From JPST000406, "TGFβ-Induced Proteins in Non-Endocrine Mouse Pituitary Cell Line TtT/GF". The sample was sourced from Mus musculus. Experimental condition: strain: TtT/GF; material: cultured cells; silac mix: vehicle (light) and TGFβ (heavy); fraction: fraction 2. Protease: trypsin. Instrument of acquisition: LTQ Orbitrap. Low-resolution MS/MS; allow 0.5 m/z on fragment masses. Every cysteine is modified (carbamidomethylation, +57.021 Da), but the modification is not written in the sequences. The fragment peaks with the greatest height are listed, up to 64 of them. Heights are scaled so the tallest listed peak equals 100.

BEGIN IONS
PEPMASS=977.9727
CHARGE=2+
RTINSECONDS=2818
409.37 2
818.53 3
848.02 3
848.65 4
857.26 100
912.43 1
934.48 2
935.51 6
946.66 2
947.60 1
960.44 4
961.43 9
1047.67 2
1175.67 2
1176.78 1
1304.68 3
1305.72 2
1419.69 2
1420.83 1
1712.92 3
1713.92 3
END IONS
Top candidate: NQPPVDEGATGASQSLLDR
P(correct): 90%
Mods: none
Explained intensity: 82%
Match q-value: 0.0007
Species: Mus musculus
Neutral mass: 1953.931 Da
Residues whose order the peaks leave open: N1-Q2, P3-V5, G8-A9, G11-A12, S13-R19
Marked peaks:
  818.53 y7
  848.02 y17-H2O^2+
  857.26 y17^2+
  946.66 y9
  947.60 y9 isotope
  1047.67 y10
  1175.67 y12
  1176.78 y12 isotope
  1304.68 y13
  1305.72 y13 isotope
  1419.69 y14
  1420.83 y14 isotope
  1712.92 y17
  1713.92 y17 isotope